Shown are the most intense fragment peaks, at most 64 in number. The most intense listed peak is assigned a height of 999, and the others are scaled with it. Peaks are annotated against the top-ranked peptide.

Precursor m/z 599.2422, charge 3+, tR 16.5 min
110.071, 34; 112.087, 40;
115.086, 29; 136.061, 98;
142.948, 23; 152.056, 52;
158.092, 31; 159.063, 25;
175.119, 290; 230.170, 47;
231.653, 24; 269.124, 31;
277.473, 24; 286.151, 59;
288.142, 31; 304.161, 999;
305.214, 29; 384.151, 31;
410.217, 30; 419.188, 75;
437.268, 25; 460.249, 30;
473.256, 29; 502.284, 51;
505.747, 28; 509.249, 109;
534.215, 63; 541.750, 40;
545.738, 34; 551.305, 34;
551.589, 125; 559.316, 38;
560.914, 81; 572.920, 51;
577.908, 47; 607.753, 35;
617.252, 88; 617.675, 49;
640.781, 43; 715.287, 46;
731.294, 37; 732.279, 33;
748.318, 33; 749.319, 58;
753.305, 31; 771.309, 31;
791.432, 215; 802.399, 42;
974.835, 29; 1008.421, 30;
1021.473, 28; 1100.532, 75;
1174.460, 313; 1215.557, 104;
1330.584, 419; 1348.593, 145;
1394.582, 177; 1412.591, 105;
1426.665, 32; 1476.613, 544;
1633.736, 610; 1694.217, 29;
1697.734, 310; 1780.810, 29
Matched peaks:
y1	175.119
y2	304.161
y3	419.188
y4	534.215
b4(2+)	410.217
y1-NH3	158.092
y2-H2O	286.151
y5-H3PO4	617.252
y6-H3PO4	732.279
b2-NH3	559.316
b4-NH3	802.399
b9-H3PO4	1394.582
precursor-CH4SO(3+)	577.908
imm(R-NH3)	112.087
intact tag	305.214
Best hit: (+304.21)-DRENM(+15.99)DT(+79.97)DDER
Probability correct: 0.99
Mods: a TMTpro tag on the N-terminus, oxidation on M5 and phosphorylation on T7
Chemical formula: C59[13C]7H108N19[15N]2O33PS
Calculated mass: 1794.7052 Da
Precursor mass error: -0.3 ppm
Intensity explained: 31%
Bonds covered: 5 of 10
From protein: 60S ribosomal export protein NMD3 (Nmd3, Q99L48)
Position in protein: 427-437
Protein's organism: Mus musculus
Neutral mass: 1794.705 Da

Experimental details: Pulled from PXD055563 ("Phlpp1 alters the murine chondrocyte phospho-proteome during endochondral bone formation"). Sample source (organism): Mus musculus. Conditions of this sample: material: chondrocytes; extract: phosphopeptide enriched (Fe-NTA); fraction: 05. Enzyme used for proteolysis: trypsin. Instrument = Orbitrap Fusion Lumos.